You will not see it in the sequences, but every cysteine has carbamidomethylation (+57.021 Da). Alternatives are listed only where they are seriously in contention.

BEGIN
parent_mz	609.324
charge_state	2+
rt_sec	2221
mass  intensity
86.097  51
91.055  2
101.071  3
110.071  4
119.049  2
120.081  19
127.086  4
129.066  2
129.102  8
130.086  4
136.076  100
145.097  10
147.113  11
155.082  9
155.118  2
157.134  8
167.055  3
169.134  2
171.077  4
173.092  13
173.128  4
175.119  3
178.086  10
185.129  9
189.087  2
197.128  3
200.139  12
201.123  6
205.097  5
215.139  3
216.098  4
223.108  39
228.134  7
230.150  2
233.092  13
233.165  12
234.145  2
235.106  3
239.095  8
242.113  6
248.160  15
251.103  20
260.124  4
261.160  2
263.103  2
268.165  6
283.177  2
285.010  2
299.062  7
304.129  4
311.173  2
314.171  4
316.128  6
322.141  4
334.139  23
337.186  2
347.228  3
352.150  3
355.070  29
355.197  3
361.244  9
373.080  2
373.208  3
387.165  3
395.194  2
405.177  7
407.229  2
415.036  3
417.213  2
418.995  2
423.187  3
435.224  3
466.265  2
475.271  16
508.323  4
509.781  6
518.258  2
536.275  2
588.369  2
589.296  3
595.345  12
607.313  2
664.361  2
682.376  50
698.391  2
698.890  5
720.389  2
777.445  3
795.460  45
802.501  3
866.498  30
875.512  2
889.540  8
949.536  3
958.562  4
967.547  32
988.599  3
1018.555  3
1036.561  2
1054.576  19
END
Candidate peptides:
1. YSTALSSFLTK | high
Molecular formula: C56H88N12O18; Monoisotopic mass: 1216.6340 Da; Matched intensity: 76%; Bond coverage: 9 of 10; Taxon: Homo sapiens
Peaks accounted for: immonium Y at 136.076, immonium L/I at 86.097, y6 at 682.376, y7 at 795.460, a2 at 223.108, y9 at 967.547, y8 at 866.498, b3-H2O at 334.139, b2 at 251.103, y10 at 1054.576, immonium F at 120.081, y9-H2O++ at 475.271, y2 at 248.160, b2-H2O at 233.092, internal TA at 173.092, internal FL-CO at 233.165, y5 at 595.345, y1 at 147.113, internal TA-CO at 145.097, internal TA-H2O at 155.082, y3 at 361.244, internal AL at 185.129, internal AL-CO at 157.134, y1-H2O at 129.102, b4-H2O at 405.177, internal STA-H2O at 242.113, internal LS at 201.123, internal LS-CO at 173.128, internal ST-H2O at 171.077, y1-NH3 at 130.086, internal SSF at 322.141, internal SSF-H2O at 304.129, internal STA at 260.124, b3 at 352.150, internal SF at 235.106, internal STAL at 373.208, internal LSSF at 435.224, y9-H2O at 949.536, y7-H2O at 777.445, b4 at 423.187, internal LT at 215.139, internal LT-H2O at 197.128, y2-H2O at 230.150, internal FL at 261.160, b5-H2O at 518.258, y6-H2O at 664.361, internal ST at 189.087, a4 at 395.194, y10-H2O at 1036.561, b5 at 536.275

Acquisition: The sample was prepared from Homo sapiens. Sample details: run type: fraction series; strain: Hep3B; material: cells; health: hepatocellular carcinoma; method: Q Exactive, data-dependent LC-MS/MS; fraction: fraction 15. The spectra were recorded with HCD fragmentation.